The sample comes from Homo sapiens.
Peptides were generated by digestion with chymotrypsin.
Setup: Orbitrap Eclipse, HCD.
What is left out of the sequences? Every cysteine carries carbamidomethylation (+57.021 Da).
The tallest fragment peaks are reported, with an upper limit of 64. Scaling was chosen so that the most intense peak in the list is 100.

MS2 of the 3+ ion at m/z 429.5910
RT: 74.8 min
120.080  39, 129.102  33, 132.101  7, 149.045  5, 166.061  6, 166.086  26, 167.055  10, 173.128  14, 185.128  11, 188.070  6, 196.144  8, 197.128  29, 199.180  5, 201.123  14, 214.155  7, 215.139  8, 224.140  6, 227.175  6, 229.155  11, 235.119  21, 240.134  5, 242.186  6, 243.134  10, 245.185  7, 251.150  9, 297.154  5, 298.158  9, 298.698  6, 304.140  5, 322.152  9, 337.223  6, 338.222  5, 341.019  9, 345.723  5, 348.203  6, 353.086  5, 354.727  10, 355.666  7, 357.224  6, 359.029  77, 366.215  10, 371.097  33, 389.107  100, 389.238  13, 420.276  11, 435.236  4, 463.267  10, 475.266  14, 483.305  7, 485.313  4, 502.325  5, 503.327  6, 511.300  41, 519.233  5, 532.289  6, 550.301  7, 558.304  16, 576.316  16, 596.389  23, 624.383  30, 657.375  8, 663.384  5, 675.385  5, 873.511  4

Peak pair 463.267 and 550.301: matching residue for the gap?
Gap of 87.034 observed, consistent with residue mass 87.032 for serine (S).

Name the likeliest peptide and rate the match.
  SRIPGLLSPHPL (99%)

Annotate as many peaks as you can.
y1 at 132.101, y2 at 229.155, y3-H2O at 348.203, b3 at 357.224, y3 at 366.215, y4 at 463.267, a5 at 483.305, b5 at 511.300, y5-H2O at 532.289, y5 at 550.301, a6 at 596.389, b6 at 624.383, y6 at 663.384